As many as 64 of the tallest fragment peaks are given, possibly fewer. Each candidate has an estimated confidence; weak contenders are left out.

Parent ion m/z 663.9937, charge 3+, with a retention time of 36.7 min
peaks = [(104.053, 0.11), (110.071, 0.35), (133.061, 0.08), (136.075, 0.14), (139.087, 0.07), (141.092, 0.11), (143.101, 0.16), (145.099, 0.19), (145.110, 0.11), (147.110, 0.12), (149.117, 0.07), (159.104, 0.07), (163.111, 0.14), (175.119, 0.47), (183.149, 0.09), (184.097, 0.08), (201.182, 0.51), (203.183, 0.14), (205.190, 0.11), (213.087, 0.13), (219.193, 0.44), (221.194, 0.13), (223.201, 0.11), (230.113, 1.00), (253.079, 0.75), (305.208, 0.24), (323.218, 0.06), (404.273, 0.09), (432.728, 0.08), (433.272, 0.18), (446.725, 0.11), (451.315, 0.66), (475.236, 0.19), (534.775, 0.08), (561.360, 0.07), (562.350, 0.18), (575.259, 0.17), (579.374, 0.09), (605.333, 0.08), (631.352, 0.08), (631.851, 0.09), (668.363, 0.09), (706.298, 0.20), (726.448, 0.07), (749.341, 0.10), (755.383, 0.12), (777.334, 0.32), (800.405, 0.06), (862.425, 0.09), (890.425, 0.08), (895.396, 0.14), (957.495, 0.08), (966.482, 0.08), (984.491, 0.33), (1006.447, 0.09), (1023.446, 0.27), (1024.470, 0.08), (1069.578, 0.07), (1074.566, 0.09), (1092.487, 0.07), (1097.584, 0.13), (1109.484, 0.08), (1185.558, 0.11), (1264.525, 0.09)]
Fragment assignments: y1 +K(+304.21) 451.315, y2 +Q 579.374, y3 +F 726.448, b5 575.259, b6 +M 706.298, b7 +A 777.334, b8 +L 890.425, b10 +SD 1092.487, b12 +GD 1264.525, y2-H2O 561.360, y2-NH3 562.350, a7 749.341, a8 862.425, immonium M 104.053
What it could be:
  RSEAMMALSDGDFQK(+304.21) (prob. 0.99)
PTMs: an iTRAQ 8-plex tag on K15
Backbone bonds with an ion: 8 of 14
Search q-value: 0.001
Observed mass: 1988.959 Da
Residues whose order the peaks leave open: R1-M5, S9-D10, G11-D12

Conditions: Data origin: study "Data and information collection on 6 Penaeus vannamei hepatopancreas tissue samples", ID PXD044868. This sample is of Penaeus vannamei origin. The sample: material: hepatopancreas; treatment: white spot syndrome virus infection; time: 12 h post infection. The peptides result from digestion with trypsin. Acquisition was done on Q Exactive HF.